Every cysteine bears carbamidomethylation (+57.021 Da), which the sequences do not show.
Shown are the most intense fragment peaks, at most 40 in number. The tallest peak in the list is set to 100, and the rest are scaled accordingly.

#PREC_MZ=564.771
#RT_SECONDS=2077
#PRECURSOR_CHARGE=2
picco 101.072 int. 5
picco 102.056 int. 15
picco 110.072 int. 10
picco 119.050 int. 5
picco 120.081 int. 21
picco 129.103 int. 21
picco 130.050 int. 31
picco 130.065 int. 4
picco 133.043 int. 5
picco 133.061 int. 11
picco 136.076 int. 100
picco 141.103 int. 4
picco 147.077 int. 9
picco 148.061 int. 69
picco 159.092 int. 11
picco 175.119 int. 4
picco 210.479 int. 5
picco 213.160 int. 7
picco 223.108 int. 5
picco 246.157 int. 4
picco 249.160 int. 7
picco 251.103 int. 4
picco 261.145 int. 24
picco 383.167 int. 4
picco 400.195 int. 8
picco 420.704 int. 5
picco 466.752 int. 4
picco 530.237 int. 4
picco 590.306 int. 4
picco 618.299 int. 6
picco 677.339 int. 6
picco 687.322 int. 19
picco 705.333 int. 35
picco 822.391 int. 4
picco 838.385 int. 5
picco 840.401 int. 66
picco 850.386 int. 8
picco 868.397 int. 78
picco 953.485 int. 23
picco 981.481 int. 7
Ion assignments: y1 = 148.061, y2 = 261.145, b3 = 400.195, b5 = 618.299, b6 = 705.333, b7 = 868.397, b8 = 981.481, y1-18 = 130.050, b3-17 = 383.167, b4-17 = 530.237, b6-18 = 687.322, b7-18 = 850.386, a5 = 590.306, a6 = 677.339, a7 = 840.401, a8 = 953.485, internal SY-28 = 223.108, internal SY = 251.103, E immonium = 102.056, F immonium = 120.081, Y immonium = 136.076
Suggested sequence: NERFASYIE, 0.99
Modifications: none
Share of listed intensity explained: 80%
Backbone bonds with an ion: 5 of 8
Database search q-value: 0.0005
Neutral mass: 1127.527 Da
Specificity: one end was not made by the enzyme
Residues whose order the peaks leave open: N1-R3, F4-A5

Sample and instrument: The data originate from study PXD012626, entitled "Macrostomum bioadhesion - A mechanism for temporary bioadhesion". The sample was taken from Macrostomum lignano. Experimental condition: strain: DV1; material: tail tissue; extract: deglycosylated. Protein cleavage by Lys-N. Spectra from Q Exactive, fragmentation method HCD.